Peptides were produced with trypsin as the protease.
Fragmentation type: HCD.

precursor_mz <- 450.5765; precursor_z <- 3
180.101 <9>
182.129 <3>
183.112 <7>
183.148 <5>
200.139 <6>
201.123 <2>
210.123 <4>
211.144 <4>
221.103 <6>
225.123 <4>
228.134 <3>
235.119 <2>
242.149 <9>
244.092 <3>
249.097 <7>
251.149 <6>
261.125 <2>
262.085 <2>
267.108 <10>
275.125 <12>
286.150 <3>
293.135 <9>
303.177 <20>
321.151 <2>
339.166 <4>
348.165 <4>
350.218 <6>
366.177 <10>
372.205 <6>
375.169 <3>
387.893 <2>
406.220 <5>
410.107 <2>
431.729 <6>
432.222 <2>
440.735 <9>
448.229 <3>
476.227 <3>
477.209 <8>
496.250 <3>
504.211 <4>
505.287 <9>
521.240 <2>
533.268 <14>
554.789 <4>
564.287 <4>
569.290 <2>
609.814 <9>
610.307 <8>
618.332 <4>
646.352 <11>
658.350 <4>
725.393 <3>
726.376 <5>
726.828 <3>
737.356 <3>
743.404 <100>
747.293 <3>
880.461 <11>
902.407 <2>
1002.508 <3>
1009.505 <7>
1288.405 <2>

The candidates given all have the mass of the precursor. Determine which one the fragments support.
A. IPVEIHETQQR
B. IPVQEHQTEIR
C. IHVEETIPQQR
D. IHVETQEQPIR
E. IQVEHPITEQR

The answer is E, IQVEHPITEQR. Number of matched b and y ions: 2 for A, 2 for B, 3 for C, 2 for D and 11 for E.

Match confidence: confident
Explained peaks: 183.148: int PI-28, 200.139: int QV-28, 211.144: int PI, 225.123: b2-17, 228.134: int QV, 235.119: int HP, 242.149: b2, 249.097: int EH-18, 267.108: int EH, 286.150: y2-17, 303.177: y2, 348.165: int VEH-18, 366.177: int VEH, 372.205: y6^2, 431.729: y7-18^2, 432.222: y3, 440.735: y7^2, 496.250: y8-18^2, 533.268: y4, 554.789: y9^2, 569.290: int PITEQ, 609.814: y10-18^2, 610.307: y10-17^2, 646.352: y5, 725.393: y6-18, 726.376: y6-17, 743.404: y6, 880.461: y7, 1009.505: y8
Apparently also in the isolation window: LM(ox)NEQDVVIHH (3+, m/z 450.89): 261.125: b2, 293.135: y2, 375.169: b3, 406.220: y3, 504.211: b4, 505.287: y4, 747.293: b6